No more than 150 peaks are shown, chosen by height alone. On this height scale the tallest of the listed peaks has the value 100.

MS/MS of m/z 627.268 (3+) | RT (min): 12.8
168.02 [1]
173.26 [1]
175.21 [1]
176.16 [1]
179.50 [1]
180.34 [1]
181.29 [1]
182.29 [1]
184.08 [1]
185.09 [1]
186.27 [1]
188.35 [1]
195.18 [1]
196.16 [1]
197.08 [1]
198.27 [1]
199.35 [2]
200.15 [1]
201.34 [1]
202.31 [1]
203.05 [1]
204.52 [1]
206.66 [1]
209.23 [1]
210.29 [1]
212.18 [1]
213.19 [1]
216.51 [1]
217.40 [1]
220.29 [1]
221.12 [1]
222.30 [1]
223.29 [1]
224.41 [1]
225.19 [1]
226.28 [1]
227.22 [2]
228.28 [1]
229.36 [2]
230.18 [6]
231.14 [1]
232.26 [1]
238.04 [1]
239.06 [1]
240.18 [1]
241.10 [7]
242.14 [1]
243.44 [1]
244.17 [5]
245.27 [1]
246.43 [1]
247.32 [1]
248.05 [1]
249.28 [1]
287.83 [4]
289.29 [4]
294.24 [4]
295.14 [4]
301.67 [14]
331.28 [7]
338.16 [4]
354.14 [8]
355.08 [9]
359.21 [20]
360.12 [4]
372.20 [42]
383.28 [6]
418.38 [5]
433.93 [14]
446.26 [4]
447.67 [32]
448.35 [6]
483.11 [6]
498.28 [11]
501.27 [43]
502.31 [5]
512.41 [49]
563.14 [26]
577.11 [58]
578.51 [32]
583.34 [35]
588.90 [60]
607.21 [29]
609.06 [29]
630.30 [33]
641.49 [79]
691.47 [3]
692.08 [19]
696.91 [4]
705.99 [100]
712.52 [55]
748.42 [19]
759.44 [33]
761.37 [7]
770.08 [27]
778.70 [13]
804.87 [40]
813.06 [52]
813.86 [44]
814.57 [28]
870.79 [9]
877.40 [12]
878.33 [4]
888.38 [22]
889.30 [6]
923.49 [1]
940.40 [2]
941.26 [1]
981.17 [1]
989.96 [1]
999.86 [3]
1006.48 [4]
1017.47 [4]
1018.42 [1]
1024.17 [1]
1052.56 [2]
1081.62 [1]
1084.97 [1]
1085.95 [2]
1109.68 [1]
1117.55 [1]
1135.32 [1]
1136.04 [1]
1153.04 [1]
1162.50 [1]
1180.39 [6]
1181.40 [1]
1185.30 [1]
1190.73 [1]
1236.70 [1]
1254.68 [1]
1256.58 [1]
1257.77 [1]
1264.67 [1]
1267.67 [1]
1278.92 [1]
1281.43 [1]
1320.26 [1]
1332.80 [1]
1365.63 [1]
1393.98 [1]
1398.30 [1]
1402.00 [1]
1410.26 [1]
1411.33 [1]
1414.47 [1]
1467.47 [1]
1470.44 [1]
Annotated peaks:
b1+ +[+229.1629]-E	359.21
b2+ +S	446.26
b3++ +R	301.67
b4++ +Y	383.28
b5++ +E	447.67
b6++ +E	512.41
b7++ +E	577.11
b8++ +E	641.49
b9++ +E	705.99
b10++ +Q	770.08
y2-H3PO4+	244.17
y3-H3PO4+	372.20
y4-H3PO4+	501.27
y5-H3PO4+	630.30
y7-H3PO4+	888.38
y8-H3PO4+	1017.47
y9-H3PO4+	1180.39
y11-H3PO4++	712.52
b4-NH3+	748.42
b5-NH3+	877.40
b6-NH3+	1006.48
b9-H2O++	696.91
a1+	331.28
a2+	418.38
b1+ M+1	360.12
y4-H3PO4+ M+1	502.31
b5-NH3+ M+1	878.33
y7-H3PO4+ M+1	889.30
y8-H3PO4+ M+1	1018.42
y9-H3PO4+ M+1	1181.40
Sequences that fit:
- [+229.1629]-ESRYEEEEEQS[+79.9663]R (0.99)
Mods: a TMT 6/10/11-plex tag on the N-terminus and phosphorylation on S11
Chemical formula: C70[13C]4H116N20[15N]O34P
Cleavages seen: 10 of 11
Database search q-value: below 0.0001
Organism: Homo sapiens
Residues whose order the peaks leave open: S11-R12

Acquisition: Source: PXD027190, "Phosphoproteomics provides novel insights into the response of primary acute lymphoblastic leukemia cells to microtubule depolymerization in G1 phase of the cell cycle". Sampled organism(s): Homo sapiens. Recorded for this sample: strain: ALL-5 primary acute lymphoblastic leukemia cells; material: cells (G1 phase, elutriated); health: acute lymphoblastic leukemia; medium: Iscove's Modified Dulbecco's Medium with supplements; extract: phosphopeptide enriched (TiO2 and Fe-NTA). The digestion used trypsin. Recorded on Orbitrap Fusion Lumos. Fragments were measured at unit resolution, so match them within 0.5 m/z.